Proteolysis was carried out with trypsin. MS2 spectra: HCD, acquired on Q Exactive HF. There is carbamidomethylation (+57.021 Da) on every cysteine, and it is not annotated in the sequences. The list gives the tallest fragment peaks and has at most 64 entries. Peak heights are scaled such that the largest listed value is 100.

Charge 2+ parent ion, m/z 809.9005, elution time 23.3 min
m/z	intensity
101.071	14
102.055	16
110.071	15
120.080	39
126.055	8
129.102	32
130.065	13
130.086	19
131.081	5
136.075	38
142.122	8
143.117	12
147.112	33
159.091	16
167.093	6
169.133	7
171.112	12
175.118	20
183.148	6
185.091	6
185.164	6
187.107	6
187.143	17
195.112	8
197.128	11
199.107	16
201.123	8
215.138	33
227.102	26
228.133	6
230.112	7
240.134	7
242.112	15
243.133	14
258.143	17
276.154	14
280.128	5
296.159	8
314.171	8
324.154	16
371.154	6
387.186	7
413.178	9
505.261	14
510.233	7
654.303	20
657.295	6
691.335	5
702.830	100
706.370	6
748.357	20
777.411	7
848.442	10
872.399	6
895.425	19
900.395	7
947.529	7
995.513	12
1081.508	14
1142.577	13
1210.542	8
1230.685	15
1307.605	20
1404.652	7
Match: LTPPEWFGWTQEK (99%)
PTMs: none
Theoretical neutral mass: 1617.7827 Da
Cleavages seen: 10 of 12
Measured neutral mass: 1617.786 Da
Order not shown by the fragments: L1-T2, T10-Q11
Assigned peaks:
101.071	14	Imm-Q
102.055	16	Imm-E
110.071	15	none
120.080	39	Imm-F
126.055	8	none
129.102	32	y1-H2O
130.065	13	none
130.086	19	y1-NH3
131.081	5	none
136.075	38	none
142.122	8	none
143.117	12	none
147.112	33	y1
159.091	16	Imm-W
167.093	6	none
169.133	7	none
171.112	12	internal TP-CO
175.118	20	none
183.148	6	none
185.091	6	none
185.164	6	none
187.107	6	none
187.143	17	a2
195.112	8	internal PP
197.128	11	b2-H2O
199.107	16	internal TP
201.123	8	none
215.138	33	b2
227.102	26	internal PE
228.133	6	none
230.112	7	internal TQ
240.134	7	none
242.112	15	none
243.133	14	none
258.143	17	y2-H2O
276.154	14	y2
280.128	5	none
296.159	8	internal TPP
314.171	8	none
324.154	16	internal PPE
371.154	6	none
387.186	7	y3-NH3
413.178	9	internal PEW
505.261	14	y4
510.233	7	internal PPEW
654.303	20	y10 2+
657.295	6	none
691.335	5	y5
702.830	100	y11 2+
706.370	6	none
748.357	20	y6
777.411	7	none
848.442	10	none
872.399	6	none
895.425	19	y7
900.395	7	none
947.529	7	none
995.513	12	none
1081.508	14	y8
1142.577	13	none
1210.542	8	y9
1230.685	15	none
1307.605	20	y10
1404.652	7	y11